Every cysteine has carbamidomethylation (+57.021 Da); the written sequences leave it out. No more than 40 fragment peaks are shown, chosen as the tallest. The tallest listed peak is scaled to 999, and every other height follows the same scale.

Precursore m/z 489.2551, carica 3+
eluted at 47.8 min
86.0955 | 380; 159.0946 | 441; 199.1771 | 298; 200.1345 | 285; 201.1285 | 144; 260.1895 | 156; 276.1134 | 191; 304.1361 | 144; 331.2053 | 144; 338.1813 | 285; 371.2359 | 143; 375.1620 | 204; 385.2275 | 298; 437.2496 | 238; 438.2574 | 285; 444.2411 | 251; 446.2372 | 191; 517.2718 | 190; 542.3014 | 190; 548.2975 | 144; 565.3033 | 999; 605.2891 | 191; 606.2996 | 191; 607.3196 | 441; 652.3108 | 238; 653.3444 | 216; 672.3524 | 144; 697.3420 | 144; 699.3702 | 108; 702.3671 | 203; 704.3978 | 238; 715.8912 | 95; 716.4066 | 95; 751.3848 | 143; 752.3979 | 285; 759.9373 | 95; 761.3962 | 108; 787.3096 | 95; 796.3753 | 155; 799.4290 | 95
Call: LLASDTNWQVYR
Chance of being right: 0.90
PTMs: none
Elemental formula: C66H100N18O20
Calculated monoisotopic mass: 1464.7361 Da
Mass error: +5.0 ppm
Cleavages seen: 4 of 11
Observed mass: 1464.743 Da
Residues whose order the peaks leave open: L1-N7, Y11-R12
Labelled peaks: 86.0955 (L/I immonium); 159.0946 (W immonium); 199.1771 (a2); 338.1813 (y2); 437.2496 (y3); 565.3033 (y4); 697.3420 (b7-H2O); 751.3848 (y5)

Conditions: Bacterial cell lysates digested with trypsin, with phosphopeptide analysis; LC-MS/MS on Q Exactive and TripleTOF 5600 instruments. Conditions of this sample: organism: Helicobacter pylori. The peptides result from digestion with trypsin.